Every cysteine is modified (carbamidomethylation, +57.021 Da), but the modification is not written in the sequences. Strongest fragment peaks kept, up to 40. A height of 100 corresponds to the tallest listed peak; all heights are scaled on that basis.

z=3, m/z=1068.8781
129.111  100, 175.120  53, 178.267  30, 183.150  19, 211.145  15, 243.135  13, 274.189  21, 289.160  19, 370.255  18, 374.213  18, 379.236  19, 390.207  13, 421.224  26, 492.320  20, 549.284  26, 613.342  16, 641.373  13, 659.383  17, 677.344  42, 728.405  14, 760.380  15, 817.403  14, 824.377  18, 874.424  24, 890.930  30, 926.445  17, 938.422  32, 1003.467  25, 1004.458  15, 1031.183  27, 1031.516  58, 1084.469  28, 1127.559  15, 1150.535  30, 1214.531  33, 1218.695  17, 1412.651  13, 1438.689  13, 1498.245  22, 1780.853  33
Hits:
* IPPALLDACFAAIAPTGLTAGVHNEDDEAVR (confidence 0.90)
Modified residues: only the fixed ones
Elemental formula: C140H222N38O46S
Precursor error: +6.3 ppm
Intensity explained: 37%
Bonds covered: 11 of 30
Protein match: Probable allantoinase protein (RHE_CH00351, Q2KDB3)
Protein positions: 160-190
Residues the ladder does not order: P3-A4, L6-C9, F10-I13, P15-L18, T19-V22, H23-A29
Fragment matches: 1031.516 y30+++ isotope, 175.120 y1, 1780.853 y17, 890.930 y17++, 1084.469 y9, 1031.183 y30+++, 274.189 y2, 492.320 b5, 379.236 b4, 183.150 a2, 926.445 y18++, 211.145 b2, 1127.559 y22++, 1412.651 y13

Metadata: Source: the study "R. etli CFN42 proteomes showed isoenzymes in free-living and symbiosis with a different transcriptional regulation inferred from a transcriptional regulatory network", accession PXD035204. The origin of the sample is Rhizobium etli CFN 42. The sample: strain: CFN42; material: bacteroids from root nodules; setting: symbiosis with Phaseolus vulgaris; time: 18 days post-inoculation. The digesting enzyme was trypsin. Peptides were fragmented with HCD and the spectra were recorded on LTQ.